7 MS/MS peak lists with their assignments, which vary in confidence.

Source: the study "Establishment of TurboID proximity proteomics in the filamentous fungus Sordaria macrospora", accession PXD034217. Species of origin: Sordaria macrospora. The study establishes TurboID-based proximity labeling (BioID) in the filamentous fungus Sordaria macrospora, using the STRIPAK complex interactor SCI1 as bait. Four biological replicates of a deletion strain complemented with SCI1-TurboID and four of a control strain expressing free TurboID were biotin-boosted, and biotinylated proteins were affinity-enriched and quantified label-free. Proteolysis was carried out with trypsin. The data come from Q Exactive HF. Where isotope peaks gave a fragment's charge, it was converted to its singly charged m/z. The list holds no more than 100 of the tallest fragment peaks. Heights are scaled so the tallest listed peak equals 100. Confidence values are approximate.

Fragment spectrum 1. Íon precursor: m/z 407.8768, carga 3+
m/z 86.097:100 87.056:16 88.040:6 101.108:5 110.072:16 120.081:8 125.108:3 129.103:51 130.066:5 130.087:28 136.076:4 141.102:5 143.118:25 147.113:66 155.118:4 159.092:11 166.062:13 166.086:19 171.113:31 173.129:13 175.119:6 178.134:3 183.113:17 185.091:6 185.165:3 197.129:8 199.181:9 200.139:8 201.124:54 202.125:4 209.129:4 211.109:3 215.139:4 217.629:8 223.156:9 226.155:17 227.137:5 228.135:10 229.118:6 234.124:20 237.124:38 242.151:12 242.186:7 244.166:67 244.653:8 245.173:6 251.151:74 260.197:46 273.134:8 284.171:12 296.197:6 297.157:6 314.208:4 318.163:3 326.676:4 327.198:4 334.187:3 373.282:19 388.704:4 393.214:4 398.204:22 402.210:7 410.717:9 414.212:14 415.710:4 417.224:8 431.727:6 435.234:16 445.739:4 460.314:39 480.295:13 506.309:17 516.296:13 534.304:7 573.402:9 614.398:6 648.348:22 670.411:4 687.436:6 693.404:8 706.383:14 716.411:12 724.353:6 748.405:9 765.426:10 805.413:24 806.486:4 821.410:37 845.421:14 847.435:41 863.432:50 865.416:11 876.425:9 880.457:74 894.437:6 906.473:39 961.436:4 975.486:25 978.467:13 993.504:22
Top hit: DLVEVLRDPK + a calcium ion in place of two protons (+37.947 Da) (site open)
P(correct): 90%
Source protein: Biotin carboxylase (SMACR_09567, A0A8S8ZG96)
Assigned peaks:
* 147.11 = y(1)
* 244.17 = y(2)
* 894.44 = y(7)
* 993.50 = y(8)
* 229.12 = b(2)
* 863.43 = b(7)
* 978.47 = b(8)
* 129.10 = y(1)-H2O
* 130.09 = y(1)-NH3
* 226.16 = y(2)-H2O
* 227.14 = y(2)-NH3
* 876.43 = y(7)-H2O
* 211.11 = b(2)-H2O
* 845.42 = b(7)-H2O
* 961.44 = b(8)-NH3
* 88.04 = a(1)
* 201.12 = a(2)
* 86.10 = imm(L/I)
* 101.11 = imm(K)
* 202.13 = a(2) 13C

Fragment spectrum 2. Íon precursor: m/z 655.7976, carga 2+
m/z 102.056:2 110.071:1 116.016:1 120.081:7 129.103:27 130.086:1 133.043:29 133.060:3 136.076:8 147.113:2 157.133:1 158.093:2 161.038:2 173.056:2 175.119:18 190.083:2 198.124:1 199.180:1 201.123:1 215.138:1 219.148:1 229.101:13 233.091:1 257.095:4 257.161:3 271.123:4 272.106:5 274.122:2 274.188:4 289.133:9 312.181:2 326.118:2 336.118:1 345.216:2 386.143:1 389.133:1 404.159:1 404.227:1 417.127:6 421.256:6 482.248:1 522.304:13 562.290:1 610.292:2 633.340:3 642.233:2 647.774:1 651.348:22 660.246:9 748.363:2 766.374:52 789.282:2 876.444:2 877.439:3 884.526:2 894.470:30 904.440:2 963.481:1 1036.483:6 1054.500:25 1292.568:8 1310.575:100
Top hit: C[Pyro-carbamidomethyl]IC[Carbamidomethyl]KDETFVR
P(correct): 75%
Assigned peaks:
* 175.12 = y(1)
* 274.19 = y(2)
* 421.26 = y(3)
* 522.30 = y(4)
* 651.35 = y(5)
* 766.37 = y(6)
* 894.47 = y(7)
* 1054.50 = y(8)
* 257.10 = b(2)
* 417.13 = b(3)
* 660.25 = b(5)
* 158.09 = y(1)-NH3
* 257.16 = y(2)-NH3
* 404.23 = y(3)-NH3
* 633.34 = y(5)-H2O
* 748.36 = y(6)-H2O
* 877.44 = y(7)-NH3
* 1036.48 = y(8)-H2O
* 642.23 = b(5)-H2O
* 386.14 = b(6)-H2O 2+
* 116.02 = a(1)
* 229.10 = a(2)
* 389.13 = a(3)
* 274.12 = internal IC[Carbamidomethyl]
* 289.13 = internal C[Carbamidomethyl]K
* 404.16 = internal C[Carbamidomethyl]KD
* 102.06 = imm(E)
* 120.08 = imm(F)
* 133.04 = imm(C(cam))

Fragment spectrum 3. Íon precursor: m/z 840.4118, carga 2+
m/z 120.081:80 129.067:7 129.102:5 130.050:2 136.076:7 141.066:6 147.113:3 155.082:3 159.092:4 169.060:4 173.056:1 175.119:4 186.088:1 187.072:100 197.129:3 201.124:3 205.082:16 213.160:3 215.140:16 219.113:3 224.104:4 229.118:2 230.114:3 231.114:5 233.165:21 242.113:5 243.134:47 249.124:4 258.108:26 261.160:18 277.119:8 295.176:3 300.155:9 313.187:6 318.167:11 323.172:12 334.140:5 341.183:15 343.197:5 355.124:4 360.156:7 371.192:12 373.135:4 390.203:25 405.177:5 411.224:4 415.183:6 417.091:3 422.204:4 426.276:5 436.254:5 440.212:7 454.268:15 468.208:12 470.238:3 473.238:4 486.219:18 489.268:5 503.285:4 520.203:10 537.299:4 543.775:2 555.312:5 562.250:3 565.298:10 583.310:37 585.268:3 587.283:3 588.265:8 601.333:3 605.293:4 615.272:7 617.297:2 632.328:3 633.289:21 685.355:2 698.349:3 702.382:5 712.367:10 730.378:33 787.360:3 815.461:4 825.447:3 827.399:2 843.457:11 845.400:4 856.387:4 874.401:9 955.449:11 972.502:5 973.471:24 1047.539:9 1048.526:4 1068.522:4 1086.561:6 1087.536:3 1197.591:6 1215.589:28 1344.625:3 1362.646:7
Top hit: AGELDFPGSVLEFLEG
P(correct): 99%
Bond coverage: 12 of 15 | Source protein: Pyruvate carboxylase (SMACR_05967, A0A8S8ZUM7)
Assigned peaks:
* 205.08 = y(2)
* 318.17 = y(3)
* 1047.54 = y(10)
* 129.07 = b(2)
* 258.11 = b(3)
* 371.19 = b(4)
* 486.22 = b(5)
* 633.29 = b(6)
* 787.36 = b(8)
* 874.40 = b(9)
* 973.47 = b(10)
* 1086.56 = b(11)
* 1215.59 = b(12)
* 1362.65 = b(13)
* 187.07 = y(2)-H2O
* 300.16 = y(3)-H2O
* 468.21 = b(5)-H2O
* 615.27 = b(6)-H2O
* 856.39 = b(9)-H2O
* 955.45 = b(10)-H2O
* 1068.52 = b(11)-H2O
* 1197.59 = b(12)-H2O
* 230.11 = a(3)
* 343.20 = a(4)
* 605.29 = a(6)
* 155.08 = internal PG
* 201.12 = internal LD-CO
* 213.16 = internal VL
* 215.14 = internal EL-CO
* 224.10 = internal PGS-H2O
* 229.12 = internal LD
* 233.17 = internal FL-CO
* 242.11 = internal PGS
* 243.13 = internal EL
* 249.12 = internal EF-CO
* 261.16 = internal FL
* 277.12 = internal EF
* 341.18 = internal PGSV
* 360.16 = internal DFP
* 390.20 = internal LEF
* 415.18 = internal GELD
* 454.27 = internal PGSVL
* 473.24 = internal LDFP
* 489.27 = internal VLEF
* 503.29 = internal LEFL
* 583.31 = internal PGSVLE
* 120.08 = imm(F)

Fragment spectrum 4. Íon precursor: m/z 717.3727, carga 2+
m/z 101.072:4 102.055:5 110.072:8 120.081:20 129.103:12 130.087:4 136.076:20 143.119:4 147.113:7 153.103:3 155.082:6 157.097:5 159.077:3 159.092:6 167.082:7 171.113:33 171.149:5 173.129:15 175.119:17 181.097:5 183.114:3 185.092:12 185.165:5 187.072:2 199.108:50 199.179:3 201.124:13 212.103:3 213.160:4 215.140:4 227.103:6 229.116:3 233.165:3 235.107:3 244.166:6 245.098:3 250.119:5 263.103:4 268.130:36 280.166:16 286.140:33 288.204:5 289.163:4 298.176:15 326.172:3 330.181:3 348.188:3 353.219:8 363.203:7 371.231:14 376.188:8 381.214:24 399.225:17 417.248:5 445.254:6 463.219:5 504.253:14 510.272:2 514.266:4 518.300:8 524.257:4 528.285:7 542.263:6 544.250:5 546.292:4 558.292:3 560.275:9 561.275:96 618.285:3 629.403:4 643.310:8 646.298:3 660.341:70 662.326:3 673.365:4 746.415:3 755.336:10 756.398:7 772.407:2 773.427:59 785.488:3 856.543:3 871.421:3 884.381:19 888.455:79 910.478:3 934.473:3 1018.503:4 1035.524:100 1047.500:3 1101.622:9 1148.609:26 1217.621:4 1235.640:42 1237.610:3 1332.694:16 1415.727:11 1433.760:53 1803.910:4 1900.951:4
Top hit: TPSLFDLVGSQNR
P(correct): 99%
Bond coverage: 11 of 12 | Source protein: Pyruvate carboxylase (SMACR_05967, A0A8S8ZUM7)
Assigned peaks:
* 175.12 = y(1)
* 289.16 = y(2)
* 504.25 = y(4)
* 561.28 = y(5)
* 660.34 = y(6)
* 773.43 = y(7)
* 888.46 = y(8)
* 1035.52 = y(9)
* 1148.61 = y(10)
* 1235.64 = y(11)
* 1332.69 = y(12)
* 199.11 = b(2)
* 286.14 = b(3)
* 399.23 = b(4)
* 546.29 = b(5)
* 544.25 = y(5)-NH3
* 871.42 = y(8)-NH3
* 1018.50 = y(9)-NH3
* 1217.62 = y(11)-H2O
* 181.10 = b(2)-H2O
* 268.13 = b(3)-H2O
* 381.21 = b(4)-H2O
* 528.29 = b(5)-H2O
* 643.31 = b(6)-H2O
* 756.40 = b(7)-H2O
* 171.11 = a(2)
* 371.23 = a(4)
* 518.30 = a(5)
* 129.10 = internal VG-CO
* 157.10 = internal VG
* 167.08 = internal PS-H2O
* 173.13 = internal SL-CO
* 183.11 = internal SL-H2O
* 185.09 = internal PS
* 185.17 = internal LV-CO
* 201.12 = internal SL
* 213.16 = internal LV
* 235.11 = internal FD-CO
* 263.10 = internal FD
* 280.17 = internal PSL-H2O
* 298.18 = internal PSL
* 376.19 = internal LFD
* 463.22 = internal SLFD
* 560.28 = internal PSLFD
* 101.07 = imm(Q)
* 120.08 = imm(F)

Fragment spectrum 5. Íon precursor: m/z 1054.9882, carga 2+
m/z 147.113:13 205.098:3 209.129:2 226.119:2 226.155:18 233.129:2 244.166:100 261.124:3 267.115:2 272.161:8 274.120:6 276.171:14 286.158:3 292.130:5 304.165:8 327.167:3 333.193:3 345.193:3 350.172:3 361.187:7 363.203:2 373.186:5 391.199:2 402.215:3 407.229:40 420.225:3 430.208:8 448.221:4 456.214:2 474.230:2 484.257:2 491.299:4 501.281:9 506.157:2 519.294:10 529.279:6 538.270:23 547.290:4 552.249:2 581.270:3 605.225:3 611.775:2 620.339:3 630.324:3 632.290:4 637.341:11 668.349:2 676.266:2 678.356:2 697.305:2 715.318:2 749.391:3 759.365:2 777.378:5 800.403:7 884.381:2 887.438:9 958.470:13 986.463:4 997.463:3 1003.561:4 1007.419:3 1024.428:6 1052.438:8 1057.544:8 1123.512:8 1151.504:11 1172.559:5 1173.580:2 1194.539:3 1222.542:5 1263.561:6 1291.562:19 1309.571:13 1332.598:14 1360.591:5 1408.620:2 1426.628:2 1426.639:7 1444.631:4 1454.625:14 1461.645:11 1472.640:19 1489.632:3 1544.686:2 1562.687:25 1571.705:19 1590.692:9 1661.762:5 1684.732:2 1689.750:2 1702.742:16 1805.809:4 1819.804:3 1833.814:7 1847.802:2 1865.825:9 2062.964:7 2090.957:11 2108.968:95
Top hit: no peptide assigned

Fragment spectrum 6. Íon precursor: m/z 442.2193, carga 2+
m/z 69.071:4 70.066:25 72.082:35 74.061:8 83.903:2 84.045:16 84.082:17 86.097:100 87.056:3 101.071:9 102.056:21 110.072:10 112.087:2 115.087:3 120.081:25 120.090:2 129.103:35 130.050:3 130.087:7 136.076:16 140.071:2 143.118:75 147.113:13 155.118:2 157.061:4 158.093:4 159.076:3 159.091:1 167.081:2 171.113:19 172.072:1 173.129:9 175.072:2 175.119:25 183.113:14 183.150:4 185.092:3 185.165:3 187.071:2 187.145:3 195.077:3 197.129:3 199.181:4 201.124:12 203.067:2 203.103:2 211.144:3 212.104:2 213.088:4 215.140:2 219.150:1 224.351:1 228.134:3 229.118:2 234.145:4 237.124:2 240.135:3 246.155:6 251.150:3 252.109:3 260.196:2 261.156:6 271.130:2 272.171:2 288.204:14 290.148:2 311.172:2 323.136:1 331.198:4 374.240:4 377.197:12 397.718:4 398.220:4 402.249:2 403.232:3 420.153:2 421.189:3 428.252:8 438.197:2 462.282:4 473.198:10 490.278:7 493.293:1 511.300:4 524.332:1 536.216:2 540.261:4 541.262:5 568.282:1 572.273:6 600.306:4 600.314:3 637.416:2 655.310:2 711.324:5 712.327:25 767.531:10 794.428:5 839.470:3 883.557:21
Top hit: GLGNYMAR at M+2
P(correct): 80%
Assigned peaks:
* 175.12 = y(1)
* 246.16 = y(2)
* 377.20 = y(3)
* 540.26 = y(4)
* 711.32 = y(6)
* 171.11 = b(2)
* 228.13 = b(3)
* 158.09 = y(1)-NH3
* 143.12 = a(2)
* 86.10 = imm(L/I)
* 87.06 = imm(N)
* 112.09 = imm(R-NH3)
* 136.08 = imm(Y)
* 541.26 = y(4) 13C
* 712.33 = y(6) 13C

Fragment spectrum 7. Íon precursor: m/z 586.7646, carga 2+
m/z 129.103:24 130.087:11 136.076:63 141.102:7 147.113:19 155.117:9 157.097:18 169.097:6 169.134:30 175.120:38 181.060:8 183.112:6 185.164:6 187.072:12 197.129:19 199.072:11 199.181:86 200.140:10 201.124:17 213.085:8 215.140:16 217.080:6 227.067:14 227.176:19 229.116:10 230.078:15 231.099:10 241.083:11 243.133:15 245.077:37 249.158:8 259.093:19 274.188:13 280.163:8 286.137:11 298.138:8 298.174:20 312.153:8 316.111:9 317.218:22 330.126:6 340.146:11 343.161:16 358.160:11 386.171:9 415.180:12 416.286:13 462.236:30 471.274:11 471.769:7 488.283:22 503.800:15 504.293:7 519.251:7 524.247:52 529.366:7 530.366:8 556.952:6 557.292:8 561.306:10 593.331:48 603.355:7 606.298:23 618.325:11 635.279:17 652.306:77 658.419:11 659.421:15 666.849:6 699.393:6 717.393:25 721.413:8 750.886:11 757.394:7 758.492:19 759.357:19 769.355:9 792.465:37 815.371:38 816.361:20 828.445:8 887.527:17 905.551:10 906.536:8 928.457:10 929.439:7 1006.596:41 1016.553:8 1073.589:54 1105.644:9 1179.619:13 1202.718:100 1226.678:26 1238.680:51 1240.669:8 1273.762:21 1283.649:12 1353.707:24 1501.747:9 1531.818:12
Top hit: EDLYQSFS[Formyl]R
P(correct): 45%
Runners-up: EDLYQS[Formyl]FSR (confidence 45%)
Source protein: Elongation factor 2 (SMACR_00852, A0A8S9A7J5)
Assigned peaks (first sequence):
* 175.12 = y(1)
* 524.25 = y(4)
* 652.31 = y(5)
* 815.37 = y(6)
* 928.46 = y(7)
* 245.08 = b(2)
* 358.16 = b(3)
* 635.28 = y(5)-NH3
* 227.07 = b(2)-H2O
* 340.15 = b(3)-H2O
* 217.08 = a(2)
* 136.08 = imm(Y)